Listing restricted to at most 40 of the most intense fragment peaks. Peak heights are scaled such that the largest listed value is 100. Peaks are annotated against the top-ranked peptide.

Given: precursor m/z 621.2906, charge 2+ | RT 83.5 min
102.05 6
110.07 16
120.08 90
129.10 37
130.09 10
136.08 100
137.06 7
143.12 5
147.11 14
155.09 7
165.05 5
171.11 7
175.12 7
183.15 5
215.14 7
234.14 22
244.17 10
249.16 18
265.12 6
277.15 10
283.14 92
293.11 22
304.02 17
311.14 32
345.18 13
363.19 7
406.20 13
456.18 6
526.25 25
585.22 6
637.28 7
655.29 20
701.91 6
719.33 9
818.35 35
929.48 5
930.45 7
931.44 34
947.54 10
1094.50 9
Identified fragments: 147.11 [y1 +K], 234.14 [y2 +S], 363.19 [y3 +E], 526.25 [y4 +Y], 655.29 [y5 +E], 818.35 [y6 +Y], 931.44 [y7 +L], 1094.50 [y8 +Y], 311.14 [b2 +FY], 129.10 [y1-H2O], 130.09 [y1-NH3], 345.18 [y3-H2O], 637.28 [y5-H2O], 283.14 [a2], 249.16 [internal YL-CO], 265.12 [internal YE-CO], 277.15 [internal YL], 293.11 [internal YE], 406.20 [internal LYE], 456.18 [internal YEY], 102.05 [imm(E)], 120.08 [imm(F)], 136.08 [imm(Y)]
Match: FYLYEYESK
Confidence: near certain
Modified residues: none; Elemental formula: C61H80N10O18; Mass error: +1.2 ppm; Bond coverage: 8 of 8; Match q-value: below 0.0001; Source protein: Inositol monophosphatase family protein (suhB, A0AAI8MPM8); Taxon: Helicobacter cinaedi; Stretches of unproven order: none

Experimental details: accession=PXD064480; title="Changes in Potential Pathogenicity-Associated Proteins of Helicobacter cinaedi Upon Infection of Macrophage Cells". This sample is of Helicobacter cinaedi CCUG 18818 = ATCC BAA-847 origin. Sample details: strain: ATCC BAA-847. The proteins were cleaved with trypsin. Which instrument? Q Exactive HF.